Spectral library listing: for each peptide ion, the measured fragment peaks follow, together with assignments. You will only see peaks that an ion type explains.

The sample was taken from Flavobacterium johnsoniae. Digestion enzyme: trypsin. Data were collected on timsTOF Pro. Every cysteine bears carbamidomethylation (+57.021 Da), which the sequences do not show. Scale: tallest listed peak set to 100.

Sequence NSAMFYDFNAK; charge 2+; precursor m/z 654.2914
255.109 11 b3-H2O
273.119 30 b3
404.160 7 b4
479.260 9 y4
594.286 36 y5
645.788 6 precursor-NH3 2+
757.352 49 y6
887.388 7 y7-NH3
904.423 100 y7
1035.466 31 y8
1106.505 8 y9
Conf.: high

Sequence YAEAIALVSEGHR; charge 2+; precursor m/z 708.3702
235.106 15 b2
364.146 8 b3
385.206 3 AEAI internal
435.184 44 b4
498.247 11 y4
520.273 9 a5
530.256 8 b5-H2O
548.271 11 b5
585.272 37 y5
591.313 8 y11 2+
684.340 64 y6
732.384 6 b7
779.417 4 y7-H2O
797.427 38 y7
868.458 100 y8
981.547 30 y9
1052.586 12 y10
1163.609 7 y11-H2O
1181.633 10 y11
1252.670 6 y12
Conf.: high